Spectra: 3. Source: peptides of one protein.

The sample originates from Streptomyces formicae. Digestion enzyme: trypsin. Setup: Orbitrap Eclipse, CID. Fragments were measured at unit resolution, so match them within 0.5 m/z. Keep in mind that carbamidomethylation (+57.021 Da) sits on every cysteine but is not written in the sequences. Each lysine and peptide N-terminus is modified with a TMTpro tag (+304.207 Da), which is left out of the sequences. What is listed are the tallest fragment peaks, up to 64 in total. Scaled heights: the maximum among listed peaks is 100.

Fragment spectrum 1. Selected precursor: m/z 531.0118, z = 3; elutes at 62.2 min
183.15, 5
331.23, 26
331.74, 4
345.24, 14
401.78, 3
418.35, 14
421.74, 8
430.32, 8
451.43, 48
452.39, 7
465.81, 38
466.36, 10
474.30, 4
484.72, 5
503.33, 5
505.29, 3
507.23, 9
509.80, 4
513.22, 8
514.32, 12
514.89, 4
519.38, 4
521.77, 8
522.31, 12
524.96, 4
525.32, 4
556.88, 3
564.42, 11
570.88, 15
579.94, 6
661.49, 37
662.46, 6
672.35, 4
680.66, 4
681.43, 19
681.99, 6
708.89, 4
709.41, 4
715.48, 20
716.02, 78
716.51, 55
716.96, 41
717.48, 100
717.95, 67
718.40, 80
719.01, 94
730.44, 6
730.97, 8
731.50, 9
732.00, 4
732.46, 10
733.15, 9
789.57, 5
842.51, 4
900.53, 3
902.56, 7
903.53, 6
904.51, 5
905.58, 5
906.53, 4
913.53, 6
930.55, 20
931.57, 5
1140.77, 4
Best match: RVELGAPIK
Confidence in the match: high, 99%
Other contenders: none
Ions assigned:
y3++	331.23
b3++	345.24
b4++	401.78
b5-NH3++ or b5-H2O++	421.74
b5++	430.32
y1+	451.43
y1+ 13C	452.39
b6++	465.81
b7-H2O++	505.29
b7++	514.32
y8-H2O++	556.88
y2+	564.42
b8++	570.88
y3+	661.49
y3+ 13C	662.46
b3-NH3+	672.35
y4-NH3+	715.48
y4+	732.46
y5+	789.57
b5-NH3+	842.51
y6+	902.56
b6-NH3+	913.53
b6+	930.55
b6+ 13C	931.57
b8+	1140.77

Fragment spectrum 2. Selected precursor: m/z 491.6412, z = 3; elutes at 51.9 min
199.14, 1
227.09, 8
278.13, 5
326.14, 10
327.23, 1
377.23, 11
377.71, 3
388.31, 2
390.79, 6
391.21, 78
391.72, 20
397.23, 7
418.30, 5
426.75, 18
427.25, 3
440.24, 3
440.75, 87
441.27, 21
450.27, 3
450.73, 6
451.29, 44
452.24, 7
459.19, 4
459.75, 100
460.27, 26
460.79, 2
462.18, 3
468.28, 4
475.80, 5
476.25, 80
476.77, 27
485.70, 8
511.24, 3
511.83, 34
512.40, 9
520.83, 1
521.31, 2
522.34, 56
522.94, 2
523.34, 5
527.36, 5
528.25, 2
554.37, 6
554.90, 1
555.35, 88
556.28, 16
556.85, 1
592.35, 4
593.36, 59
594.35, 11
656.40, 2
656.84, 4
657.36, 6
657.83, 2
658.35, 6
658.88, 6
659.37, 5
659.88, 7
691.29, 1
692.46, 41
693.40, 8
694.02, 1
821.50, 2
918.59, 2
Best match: LHPEVAAK
Confidence in the match: high, 99%
Other contenders: none
Ions assigned:
b2++	278.13
b4++	391.21
b1+	418.30
b5++	440.75
y1+	451.29
y1+ 13C	452.24
y6++	459.75
b6++	476.25
p-H2O+++	485.70
b7++	511.83
y2+	522.34
a2+	527.36
b2+	555.35
b2+ 13C	556.28
y3+	593.36
y3+ 13C	594.35
y4+	692.46
y4+ 13C	693.40
y5+	821.50
y6+	918.59

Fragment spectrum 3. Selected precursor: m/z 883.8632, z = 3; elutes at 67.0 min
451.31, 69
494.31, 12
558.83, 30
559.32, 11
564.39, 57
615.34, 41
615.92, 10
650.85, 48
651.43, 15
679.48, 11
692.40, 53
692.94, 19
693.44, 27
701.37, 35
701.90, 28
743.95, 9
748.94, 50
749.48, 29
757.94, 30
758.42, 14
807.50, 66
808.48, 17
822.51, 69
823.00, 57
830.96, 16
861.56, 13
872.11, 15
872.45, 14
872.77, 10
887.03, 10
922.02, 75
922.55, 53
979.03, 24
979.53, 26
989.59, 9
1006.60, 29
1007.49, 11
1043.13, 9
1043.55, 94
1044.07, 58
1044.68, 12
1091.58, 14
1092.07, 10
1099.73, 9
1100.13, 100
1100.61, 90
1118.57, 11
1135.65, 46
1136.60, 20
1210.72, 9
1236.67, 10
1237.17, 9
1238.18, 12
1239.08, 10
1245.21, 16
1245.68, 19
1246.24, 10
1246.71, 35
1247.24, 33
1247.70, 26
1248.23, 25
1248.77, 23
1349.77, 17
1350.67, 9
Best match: KIHEIATIEQANEIK
Confidence in the match: high, 99%
Other contenders: none
Ions assigned:
y1+	451.31
b3++	494.31
b4++	558.83
y2+	564.39
b11+++ or b5++	615.34
b6++	650.85
b7-H2O++	692.40
y3+	693.44
b7++	701.37
b8-H2O++	748.94
b8++	757.94
y4+	807.50
y4+ 13C	808.48
b9++	823.00
b11++	922.02
b12++	979.53
y6-NH3+	989.59
y6+	1006.60
y6+ 13C	1007.49
b13++	1043.55
b14++	1100.13
y7-NH3+	1118.57
y7+	1135.65
y7+ 13C	1136.60
y9+	1349.77
y9+ 13C	1350.67

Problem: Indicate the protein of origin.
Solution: Large ribosomal subunit protein bL9 (rplI, A0A291QBQ0).

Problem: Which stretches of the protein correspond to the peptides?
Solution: KIHEIATIEQANEIK (55-69), RVELGAPIK (114-122), LHPEVAAK (133-140).

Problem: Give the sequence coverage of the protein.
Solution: 32 of its 148 residues (22%).